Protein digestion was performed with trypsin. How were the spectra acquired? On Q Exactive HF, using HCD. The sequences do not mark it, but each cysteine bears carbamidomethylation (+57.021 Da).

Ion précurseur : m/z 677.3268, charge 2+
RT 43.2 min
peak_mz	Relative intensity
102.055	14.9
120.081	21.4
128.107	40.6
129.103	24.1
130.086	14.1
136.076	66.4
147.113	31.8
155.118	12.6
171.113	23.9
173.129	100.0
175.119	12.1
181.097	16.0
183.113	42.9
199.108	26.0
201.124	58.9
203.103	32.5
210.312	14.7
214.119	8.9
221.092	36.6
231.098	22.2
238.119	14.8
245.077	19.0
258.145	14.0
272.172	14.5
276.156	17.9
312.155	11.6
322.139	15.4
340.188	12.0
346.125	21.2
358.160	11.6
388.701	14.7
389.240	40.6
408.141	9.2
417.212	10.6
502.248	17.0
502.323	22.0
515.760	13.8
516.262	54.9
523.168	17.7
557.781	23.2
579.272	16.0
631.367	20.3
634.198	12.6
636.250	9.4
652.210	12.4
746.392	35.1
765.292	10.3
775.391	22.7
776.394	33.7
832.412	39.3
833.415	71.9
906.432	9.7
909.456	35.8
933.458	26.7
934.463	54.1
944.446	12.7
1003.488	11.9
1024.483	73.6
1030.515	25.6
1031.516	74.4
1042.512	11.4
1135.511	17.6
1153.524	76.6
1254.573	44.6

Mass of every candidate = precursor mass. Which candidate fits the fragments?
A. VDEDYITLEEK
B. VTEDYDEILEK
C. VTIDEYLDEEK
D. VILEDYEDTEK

Answer B: VTEDYDEILEK.

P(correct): 0.99
Fragment matches: imm E (102.055); y(1)-H2O (129.103); y(1)-NH3 (130.086); imm Y (136.076); y(1) (147.113); a(2) (173.129); b(2)-H2O (183.113); b(2) (201.124); internal TE-CO (203.103); internal TE (231.098); internal ED (245.077); y(2)-H2O (258.145); y(2) (276.156); b(3)-H2O (312.155); internal TED (346.125); internal DEI (358.160); y(3) (389.240); internal EDY (408.141); y(4) (502.323); internal EDYD (523.168); y(5) (631.367); y(6) (746.392); y(7) (909.456); y(8) (1024.483); y(9)-H2O (1135.511); y(9) (1153.524); y(10) (1254.573)